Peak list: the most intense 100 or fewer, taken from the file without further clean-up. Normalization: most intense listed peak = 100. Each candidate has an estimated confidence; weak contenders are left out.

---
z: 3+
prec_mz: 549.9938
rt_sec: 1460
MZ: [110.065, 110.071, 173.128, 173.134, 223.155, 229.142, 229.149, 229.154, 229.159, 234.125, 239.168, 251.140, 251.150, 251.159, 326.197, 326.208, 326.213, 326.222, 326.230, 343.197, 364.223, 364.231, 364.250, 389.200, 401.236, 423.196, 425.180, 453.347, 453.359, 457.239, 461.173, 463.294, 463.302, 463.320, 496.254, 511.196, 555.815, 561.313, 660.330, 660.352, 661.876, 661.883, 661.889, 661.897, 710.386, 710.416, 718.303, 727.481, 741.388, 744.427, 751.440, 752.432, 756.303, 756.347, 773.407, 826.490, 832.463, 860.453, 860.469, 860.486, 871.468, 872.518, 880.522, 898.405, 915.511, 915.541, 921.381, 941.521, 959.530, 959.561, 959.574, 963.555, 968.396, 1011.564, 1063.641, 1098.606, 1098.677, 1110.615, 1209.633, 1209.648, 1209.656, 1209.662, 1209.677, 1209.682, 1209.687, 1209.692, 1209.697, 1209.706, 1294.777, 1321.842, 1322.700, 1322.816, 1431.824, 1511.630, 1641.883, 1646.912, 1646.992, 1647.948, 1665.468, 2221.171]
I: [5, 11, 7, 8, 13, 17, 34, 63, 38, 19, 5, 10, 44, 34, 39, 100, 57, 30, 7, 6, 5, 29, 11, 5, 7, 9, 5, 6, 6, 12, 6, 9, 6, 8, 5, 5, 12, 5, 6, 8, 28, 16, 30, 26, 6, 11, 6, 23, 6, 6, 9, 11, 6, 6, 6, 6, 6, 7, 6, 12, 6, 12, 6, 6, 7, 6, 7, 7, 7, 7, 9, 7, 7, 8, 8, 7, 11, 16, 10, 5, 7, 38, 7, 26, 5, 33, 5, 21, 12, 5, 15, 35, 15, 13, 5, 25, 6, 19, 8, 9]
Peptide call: LHLVSTTKTEVIPPL - near certain
Calculated mass: 1646.9607 Da; Precursor error: -0.7 ppm; Explained intensity: 31%; Bonds covered: 10 of 14; Observed mass: 1646.960 Da; Residues whose order the peaks leave open: L1-H2, S5-T6, T9-E10, P14-L15
Explained peaks:
229.154,y2
326.208,y3
251.150,b2
364.231,b3
463.302,b4
326.197,b6²⁺
752.432,b7
880.522,b8
1110.615,b10
555.815,b10²⁺
1209.682,b11
661.889,b12²⁺
710.416,b13²⁺
963.555,b9-H2O
223.155,a2
389.200,int VSTT
401.236,int LVST
110.071,Imm-H

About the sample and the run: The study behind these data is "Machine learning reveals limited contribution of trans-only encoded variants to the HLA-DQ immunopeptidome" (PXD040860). The specimen is from Homo sapiens. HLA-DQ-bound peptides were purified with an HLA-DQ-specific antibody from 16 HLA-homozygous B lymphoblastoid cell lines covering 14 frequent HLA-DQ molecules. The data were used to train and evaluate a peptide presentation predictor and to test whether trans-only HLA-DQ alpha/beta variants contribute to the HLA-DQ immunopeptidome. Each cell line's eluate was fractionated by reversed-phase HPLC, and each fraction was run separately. Sample conditions: run type: fraction series; strain: IHW09052; material: HLA-homozygous B lymphoblastoid cells; medium: RPMI with 15% fetal bovine serum and sodium pyruvate; extract: HLA-DQ-bound peptides (SPVL3 antibody affinity eluate); fraction: RP-HPLC fraction 22. The peptides went into the measurement without being digested by a protease. The instrument used was TripleTOF 5600.